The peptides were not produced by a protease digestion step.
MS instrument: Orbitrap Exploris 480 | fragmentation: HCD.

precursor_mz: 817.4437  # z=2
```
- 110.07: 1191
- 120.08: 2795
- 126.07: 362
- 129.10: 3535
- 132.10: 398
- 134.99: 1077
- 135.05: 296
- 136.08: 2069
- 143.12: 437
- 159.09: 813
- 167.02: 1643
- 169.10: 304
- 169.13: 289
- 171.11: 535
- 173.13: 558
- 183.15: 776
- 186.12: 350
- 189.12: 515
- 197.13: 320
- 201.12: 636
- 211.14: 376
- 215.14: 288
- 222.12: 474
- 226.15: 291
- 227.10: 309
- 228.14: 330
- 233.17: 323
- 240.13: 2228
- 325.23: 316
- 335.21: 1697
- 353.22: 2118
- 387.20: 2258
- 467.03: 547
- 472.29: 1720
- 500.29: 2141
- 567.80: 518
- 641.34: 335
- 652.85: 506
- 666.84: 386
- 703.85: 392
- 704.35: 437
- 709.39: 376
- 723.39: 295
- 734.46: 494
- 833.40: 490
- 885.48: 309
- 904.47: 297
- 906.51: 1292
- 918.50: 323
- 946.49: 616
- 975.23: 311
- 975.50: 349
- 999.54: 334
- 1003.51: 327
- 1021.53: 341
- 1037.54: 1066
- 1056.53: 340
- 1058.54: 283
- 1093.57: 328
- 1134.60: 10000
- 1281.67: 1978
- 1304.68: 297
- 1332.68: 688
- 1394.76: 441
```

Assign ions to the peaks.
y10 1134.60; immonium F 120.08; b2 240.13; b4 500.29; b3 353.22; immonium Y 136.08; y11 1281.67; a4 472.29; b3-H2O 335.21; y8 906.51; y9 1037.54; b11 1332.68; y2-H2O 171.11; y10++ 567.80; y2 189.12; y6 734.46; b2-H2O 222.12; y12 1394.76; y1 132.10; b11++ 666.84; b9 1056.53; y11++ 641.34; a3 325.23; a11 1304.68; b12++ 723.39

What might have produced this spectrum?
(-17.03)-QKIFPMGDRLYIGL [99%]

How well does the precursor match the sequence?
The expected m/z is 817.4422, making the error +1.9 ppm.

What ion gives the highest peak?
For m/z 1134.60, the assignment is y10: the last 10 residues (PMGDRLYIGL), charge 1+.

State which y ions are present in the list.
y1, y2, y6, y8, y9, y10, y11 and y12.

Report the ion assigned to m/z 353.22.
The peak at m/z 353.22 comes from b3, that is, the first 3 residues (QKI), charge 1+.